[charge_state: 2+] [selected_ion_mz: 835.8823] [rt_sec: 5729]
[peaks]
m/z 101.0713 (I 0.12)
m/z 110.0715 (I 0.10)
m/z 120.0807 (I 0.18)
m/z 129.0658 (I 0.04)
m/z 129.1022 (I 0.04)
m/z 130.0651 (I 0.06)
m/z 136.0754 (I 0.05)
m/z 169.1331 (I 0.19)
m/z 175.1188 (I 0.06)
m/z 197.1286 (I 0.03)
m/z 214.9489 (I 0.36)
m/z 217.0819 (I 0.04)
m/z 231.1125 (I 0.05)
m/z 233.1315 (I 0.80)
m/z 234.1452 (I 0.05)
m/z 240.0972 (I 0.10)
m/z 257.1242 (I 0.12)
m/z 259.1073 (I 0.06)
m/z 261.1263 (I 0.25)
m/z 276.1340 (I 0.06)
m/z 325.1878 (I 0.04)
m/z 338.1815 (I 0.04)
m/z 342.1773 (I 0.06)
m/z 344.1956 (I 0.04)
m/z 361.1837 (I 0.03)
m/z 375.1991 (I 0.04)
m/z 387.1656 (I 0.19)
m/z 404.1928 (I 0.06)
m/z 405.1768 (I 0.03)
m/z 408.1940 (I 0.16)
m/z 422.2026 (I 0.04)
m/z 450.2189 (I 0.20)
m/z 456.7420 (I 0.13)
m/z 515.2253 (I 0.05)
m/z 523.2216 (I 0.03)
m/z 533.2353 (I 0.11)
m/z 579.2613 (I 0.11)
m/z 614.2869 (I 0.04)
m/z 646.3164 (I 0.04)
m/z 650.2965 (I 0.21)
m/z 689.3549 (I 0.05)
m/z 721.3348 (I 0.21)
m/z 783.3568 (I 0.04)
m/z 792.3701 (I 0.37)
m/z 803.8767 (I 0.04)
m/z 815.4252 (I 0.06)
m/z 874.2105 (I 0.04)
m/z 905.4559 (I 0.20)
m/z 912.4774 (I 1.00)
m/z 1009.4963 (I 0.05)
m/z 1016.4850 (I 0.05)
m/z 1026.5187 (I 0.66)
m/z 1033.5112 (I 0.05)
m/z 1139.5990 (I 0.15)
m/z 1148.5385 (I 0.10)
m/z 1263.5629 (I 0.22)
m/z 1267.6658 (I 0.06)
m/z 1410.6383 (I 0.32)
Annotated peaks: imm. Q 101.0713; imm. F 120.0807; y1-H2O 129.1022; b2-CH4SO 197.1286; ES internal 217.0819; a2 233.1315; y2 234.1452; b2 261.1263; b3-CH4SO 344.1956; b3 408.1940; y4 450.2189; b4 523.2216; y5 579.2613; y6 650.2965; y7 721.3348; y8 792.3701; prec-CH4SO 2+ 803.8767; y9 905.4559; y10-NH3 1016.4850; y10 1033.5112; y11 1148.5385; y12 1263.5629; y13 1410.6383
Match: M[Oxidation]IFDDQLAAAESESK
Probability: 99%
Modifications: oxidation on M1
Error: -0.3 ppm
Matched intensity: 47%
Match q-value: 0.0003
Order not fixed by the main ion series: M1-I2, S12-E13, S14-K15

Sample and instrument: Recorded for this sample: organism: microbial mat metagenome (Epsilon- and Gammaproteobacteria); material: filamentous microbial biofilm; setting: shallow-water marine gas vent, about 3 m depth; extract: total protein, Laemmli buffer and urea, in-gel trypsin digest; method: label-free nanoLC-MS/MS, C18, Q Exactive HF, data-dependent acquisition. The peptides come from proteins digested with trypsin.